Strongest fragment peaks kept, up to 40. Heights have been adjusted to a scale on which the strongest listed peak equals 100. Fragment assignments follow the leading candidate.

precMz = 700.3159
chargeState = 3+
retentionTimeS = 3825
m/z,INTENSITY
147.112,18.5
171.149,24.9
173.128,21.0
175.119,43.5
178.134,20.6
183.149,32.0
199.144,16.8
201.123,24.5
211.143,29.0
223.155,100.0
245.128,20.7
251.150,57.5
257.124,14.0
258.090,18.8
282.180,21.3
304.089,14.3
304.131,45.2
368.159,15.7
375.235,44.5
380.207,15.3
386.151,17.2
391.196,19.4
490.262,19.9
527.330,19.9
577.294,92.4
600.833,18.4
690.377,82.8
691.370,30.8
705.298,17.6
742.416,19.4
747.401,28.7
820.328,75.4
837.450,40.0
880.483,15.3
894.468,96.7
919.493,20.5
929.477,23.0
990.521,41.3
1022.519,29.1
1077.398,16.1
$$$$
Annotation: 175.119 (y1 +R); 375.235 (y3 +LS); 490.262 (y4 +D); 577.294 (y5 +S); 690.377 (y6 +L); 837.450 (y7 +F); 894.468 (y8 +G); 1022.519 (y9 +Q); 391.196 (b3 +KFD); 705.298 (b6 +GPC[+57.0215]); 820.328 (b7 +D); 245.128 (y2-NH3); 173.128 (int(LS-CO)); 201.123 (int(LS)); 258.090 (int(PC[+57.0215])); 386.151 (int(PC[+57.0215]Q))
Top hit: KFDGPC[+57.0215]DPC[+57.0215]QGFLSDLSR 0.99
Mods: carbamidomethylation on C6 and carbamidomethylation on C9 | Molecular formula: C89H135N25O30S2 | Error: +0.5 ppm | Intensity explained: 50% | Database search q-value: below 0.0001 | Protein: Agrin (AGRN, A0A3Q1LTY7) | Taxon: Bos taurus

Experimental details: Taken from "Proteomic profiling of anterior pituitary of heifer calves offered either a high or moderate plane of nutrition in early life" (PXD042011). Origin (species): Bos taurus. Sample details: material: anterior pituitary; time: 21 weeks of age. The enzyme used for digestion was trypsin. Acquisition: HCD on Q Exactive HF.